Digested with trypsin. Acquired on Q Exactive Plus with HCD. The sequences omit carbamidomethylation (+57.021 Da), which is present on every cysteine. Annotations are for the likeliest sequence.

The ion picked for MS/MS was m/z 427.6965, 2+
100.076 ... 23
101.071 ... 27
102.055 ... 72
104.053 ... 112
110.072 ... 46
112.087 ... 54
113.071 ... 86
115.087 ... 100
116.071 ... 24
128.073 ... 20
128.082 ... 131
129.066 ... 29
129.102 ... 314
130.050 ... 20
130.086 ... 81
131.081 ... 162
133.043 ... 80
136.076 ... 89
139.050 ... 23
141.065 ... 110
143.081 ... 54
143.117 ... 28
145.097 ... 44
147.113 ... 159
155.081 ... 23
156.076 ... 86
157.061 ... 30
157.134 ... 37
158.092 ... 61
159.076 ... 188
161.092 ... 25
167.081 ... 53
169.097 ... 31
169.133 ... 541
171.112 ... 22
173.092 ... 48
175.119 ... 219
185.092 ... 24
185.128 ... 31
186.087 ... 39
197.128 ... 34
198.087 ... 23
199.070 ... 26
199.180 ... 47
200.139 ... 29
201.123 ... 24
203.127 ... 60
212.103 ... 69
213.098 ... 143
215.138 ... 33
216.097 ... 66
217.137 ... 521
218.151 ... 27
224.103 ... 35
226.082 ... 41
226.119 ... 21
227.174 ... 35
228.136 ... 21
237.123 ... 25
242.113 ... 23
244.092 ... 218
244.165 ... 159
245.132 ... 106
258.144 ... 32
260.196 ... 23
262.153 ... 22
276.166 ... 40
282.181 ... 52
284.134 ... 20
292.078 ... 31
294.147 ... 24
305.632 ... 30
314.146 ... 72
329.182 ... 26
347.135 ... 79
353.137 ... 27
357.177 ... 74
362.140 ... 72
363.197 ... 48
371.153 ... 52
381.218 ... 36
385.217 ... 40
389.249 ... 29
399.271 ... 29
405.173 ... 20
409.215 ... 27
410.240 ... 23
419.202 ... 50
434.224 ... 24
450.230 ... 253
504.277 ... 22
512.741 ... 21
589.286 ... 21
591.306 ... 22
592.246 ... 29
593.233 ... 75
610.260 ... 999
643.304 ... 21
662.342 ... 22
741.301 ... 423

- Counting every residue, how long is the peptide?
  Its length is 7 residues.

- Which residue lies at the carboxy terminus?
  Arginine, symbol R.

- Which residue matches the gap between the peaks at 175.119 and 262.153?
  The match is serine (S): gap 87.034, residue mass 87.032.

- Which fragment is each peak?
  104.053 = Imm-M; 112.087 = Imm-R-NH3; 133.043 = Imm-C(cam); 158.092 = y1-NH3; 175.119 = y1; 217.137 = a2; 245.132 = b2; 262.153 = y2; 305.632 = y5^2+; 363.197 = y3; 371.153 = y6^2+; 450.230 = y4; 592.246 = y5-H2O; 610.260 = y5; 741.301 = y6

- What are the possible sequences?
  IMCSTSR
Estimated probability: 99%
Lower-ranked matches: nothing close

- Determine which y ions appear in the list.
  y1, y2, y3, y4, y5 and y6.